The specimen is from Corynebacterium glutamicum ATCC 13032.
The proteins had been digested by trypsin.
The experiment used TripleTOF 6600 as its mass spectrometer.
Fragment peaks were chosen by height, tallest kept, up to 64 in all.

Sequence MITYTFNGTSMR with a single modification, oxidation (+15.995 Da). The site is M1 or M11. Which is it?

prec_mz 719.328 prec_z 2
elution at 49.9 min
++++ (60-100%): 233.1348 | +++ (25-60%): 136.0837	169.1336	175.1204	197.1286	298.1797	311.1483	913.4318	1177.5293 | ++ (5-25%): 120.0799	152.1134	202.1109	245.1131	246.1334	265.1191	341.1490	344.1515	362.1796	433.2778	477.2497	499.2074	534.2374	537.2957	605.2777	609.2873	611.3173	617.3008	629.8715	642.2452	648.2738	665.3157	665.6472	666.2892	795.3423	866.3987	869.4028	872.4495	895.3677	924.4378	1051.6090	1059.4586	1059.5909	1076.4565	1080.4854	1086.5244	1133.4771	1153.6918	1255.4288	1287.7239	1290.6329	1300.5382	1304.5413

When tested against b3 at 362.1796, y8 at 913.4318 and y10 at 1177.5293, the placement at M1 holds and the placement at M11 does not. M(ox)ITYTFNGTSMR, modified at M1.

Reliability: near certain
Annotation:
| m/z | ion |
|---|---|
| 120.0799 | immonium F |
| 175.1204 | y1 |
| 233.1348 | a2 |
| 298.1797 | b3-64 |
| 362.1796 | b3 |
| 534.2374 | y5-17 |
| 665.3157 | y6 |
| 869.4028 | b7-18 |
| 913.4318 | y8 |
| 1059.4586 | y9-17 |
| 1177.5293 | y10 |
| 1290.6329 | y11 |